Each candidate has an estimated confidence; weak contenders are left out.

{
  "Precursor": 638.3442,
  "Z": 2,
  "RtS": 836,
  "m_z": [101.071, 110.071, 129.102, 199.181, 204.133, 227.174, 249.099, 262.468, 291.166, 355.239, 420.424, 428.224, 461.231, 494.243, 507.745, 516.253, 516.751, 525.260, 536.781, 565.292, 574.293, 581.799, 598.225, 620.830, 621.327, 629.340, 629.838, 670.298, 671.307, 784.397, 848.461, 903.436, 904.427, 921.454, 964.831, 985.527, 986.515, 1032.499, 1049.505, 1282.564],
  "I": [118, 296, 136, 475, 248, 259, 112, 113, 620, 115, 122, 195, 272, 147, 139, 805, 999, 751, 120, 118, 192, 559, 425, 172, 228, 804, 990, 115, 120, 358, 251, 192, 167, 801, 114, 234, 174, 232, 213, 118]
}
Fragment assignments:
204.13 y2+ +GK
291.17 y3+ +S
428.22 y4+ +H
784.40 y7+ +ENI
921.45 y8+ +H
461.23 y8++
1049.51 y9+ +Q
525.26 y9++
581.80 y10++ +I
227.17 b2+ +LI
355.24 b3+ +Q
621.33 b5+ +HE
848.46 b7+ +NI
985.53 b8+ +H
536.78 b9++ +S
565.29 b10++ +G
129.10 y1-H2O+
903.44 y8-H2O+
904.43 y8-NH3+
1032.50 y9-NH3+
516.25 y9-H2O++
516.75 y9-NH3++
199.18 a2+
629.34 precursor-H2O++
629.84 precursor-NH3++
101.07 Imm-Q
110.07 Imm-H
Proposed peptides: {"LIQHENIHSGK": "99%"}
Modifications: none; Theoretical neutral mass: 1274.6731 Da; Stretches of unproven order: N6-I7

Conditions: Peptide fragmentation: HCD. The peptides are synthetic standards.